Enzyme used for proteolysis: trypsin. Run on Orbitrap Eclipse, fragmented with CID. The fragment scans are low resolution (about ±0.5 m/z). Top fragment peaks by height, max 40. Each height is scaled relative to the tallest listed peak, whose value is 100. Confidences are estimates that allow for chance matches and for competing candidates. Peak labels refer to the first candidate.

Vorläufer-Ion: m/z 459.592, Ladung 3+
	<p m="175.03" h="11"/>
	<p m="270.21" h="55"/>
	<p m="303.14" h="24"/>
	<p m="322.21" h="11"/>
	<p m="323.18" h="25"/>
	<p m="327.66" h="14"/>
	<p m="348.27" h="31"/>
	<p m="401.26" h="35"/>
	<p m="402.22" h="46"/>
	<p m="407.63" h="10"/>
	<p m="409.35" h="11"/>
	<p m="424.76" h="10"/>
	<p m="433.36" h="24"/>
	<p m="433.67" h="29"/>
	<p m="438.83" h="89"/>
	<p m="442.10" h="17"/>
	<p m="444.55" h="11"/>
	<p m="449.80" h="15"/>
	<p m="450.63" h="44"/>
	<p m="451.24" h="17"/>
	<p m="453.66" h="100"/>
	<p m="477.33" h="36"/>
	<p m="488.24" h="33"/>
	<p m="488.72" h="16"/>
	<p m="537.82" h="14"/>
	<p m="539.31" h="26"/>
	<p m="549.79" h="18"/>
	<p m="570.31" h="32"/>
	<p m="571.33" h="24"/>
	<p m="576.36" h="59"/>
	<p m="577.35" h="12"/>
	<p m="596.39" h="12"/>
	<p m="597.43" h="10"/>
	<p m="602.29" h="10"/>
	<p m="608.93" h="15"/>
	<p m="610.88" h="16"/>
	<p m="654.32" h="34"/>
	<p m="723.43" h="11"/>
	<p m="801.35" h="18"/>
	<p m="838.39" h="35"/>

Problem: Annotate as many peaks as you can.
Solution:
* 175.03 = y1
* 303.14 = y2
* 402.22 = y3
* 539.31 = y4
* 270.21 = y4^2
* 654.32 = y5
* 327.66 = y5^2
* 801.35 = y6
* 401.26 = y6^2
* 450.63 = y7^2
* 477.33 = b2
* 576.36 = b3
* 723.43 = b4
* 838.39 = b5
* 488.24 = b6^2
* 537.82 = b7^2
* 602.29 = b8^2
* 453.66 = parent-H2O^3
* 577.35 = b3 iso1

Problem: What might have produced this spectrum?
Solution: (tmtpro)-TAVFDHVQR
Confidence in the match: secure, 99%

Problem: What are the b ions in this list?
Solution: b2, b3, b4, b5, b6, b7 and b8.